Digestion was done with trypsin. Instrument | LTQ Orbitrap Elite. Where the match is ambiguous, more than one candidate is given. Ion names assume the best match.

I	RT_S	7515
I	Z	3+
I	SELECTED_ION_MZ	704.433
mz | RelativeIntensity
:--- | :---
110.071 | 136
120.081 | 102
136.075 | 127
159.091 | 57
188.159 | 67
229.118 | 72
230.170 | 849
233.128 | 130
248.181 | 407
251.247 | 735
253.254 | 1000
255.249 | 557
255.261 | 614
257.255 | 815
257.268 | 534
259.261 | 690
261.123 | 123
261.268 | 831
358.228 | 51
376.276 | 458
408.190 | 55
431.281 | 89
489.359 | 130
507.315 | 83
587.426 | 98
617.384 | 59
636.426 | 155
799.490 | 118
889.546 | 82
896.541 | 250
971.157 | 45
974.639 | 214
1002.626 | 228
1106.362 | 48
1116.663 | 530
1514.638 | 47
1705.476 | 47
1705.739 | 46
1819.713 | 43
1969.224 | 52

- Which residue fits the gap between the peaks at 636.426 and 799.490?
  That is a gap of 163.064, so it matches tyrosine (Y) (residue mass 163.063).

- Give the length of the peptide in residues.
  12 amino acid residues.

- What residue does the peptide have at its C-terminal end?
  K = lysine.

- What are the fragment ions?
  120.081: immonium F, 136.075: immonium Y, 230.170: tag ion, 376.276: y1, 408.190: internal PYF, 489.359: y2, 587.426: b1, 636.426: y3, 799.490: y4, 889.546: b4, 896.541: y5, 974.639: a5, 1002.626: b5, 1116.663: b6

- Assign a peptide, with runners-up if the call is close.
  [TMT6plex]-K[TMT6plex]TSNLNVPYFLK[TMT6plex] - high

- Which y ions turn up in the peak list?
  y1, y2, y3, y4 and y5.

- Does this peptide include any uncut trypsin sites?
  n = 1; after K1.